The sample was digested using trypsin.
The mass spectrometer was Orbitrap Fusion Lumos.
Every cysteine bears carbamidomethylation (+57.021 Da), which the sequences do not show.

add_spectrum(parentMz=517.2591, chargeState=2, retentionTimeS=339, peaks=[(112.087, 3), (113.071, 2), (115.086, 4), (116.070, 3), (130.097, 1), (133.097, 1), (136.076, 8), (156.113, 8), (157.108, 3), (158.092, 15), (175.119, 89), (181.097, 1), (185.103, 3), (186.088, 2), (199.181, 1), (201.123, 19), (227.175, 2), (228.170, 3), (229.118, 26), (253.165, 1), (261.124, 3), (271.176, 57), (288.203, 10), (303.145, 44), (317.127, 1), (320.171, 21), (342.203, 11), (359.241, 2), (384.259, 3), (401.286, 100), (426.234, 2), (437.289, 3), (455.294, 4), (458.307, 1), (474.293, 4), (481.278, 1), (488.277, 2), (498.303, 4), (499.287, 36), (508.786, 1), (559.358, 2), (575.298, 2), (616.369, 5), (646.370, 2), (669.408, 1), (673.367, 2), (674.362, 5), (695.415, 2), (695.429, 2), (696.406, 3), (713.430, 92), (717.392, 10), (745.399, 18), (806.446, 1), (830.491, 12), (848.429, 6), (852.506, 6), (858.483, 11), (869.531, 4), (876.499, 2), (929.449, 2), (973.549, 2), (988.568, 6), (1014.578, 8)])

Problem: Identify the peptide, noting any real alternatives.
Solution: NAMTQEAIR (99%)

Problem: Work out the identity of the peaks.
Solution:
imm. R-NH3 112.087
y1-H2O 157.108
a2 158.092
y1 175.119
b2 186.088
y2-NH3 271.176
y2 288.203
b3 317.127
y3 359.241
y4 488.277
y6 717.392
y7 848.429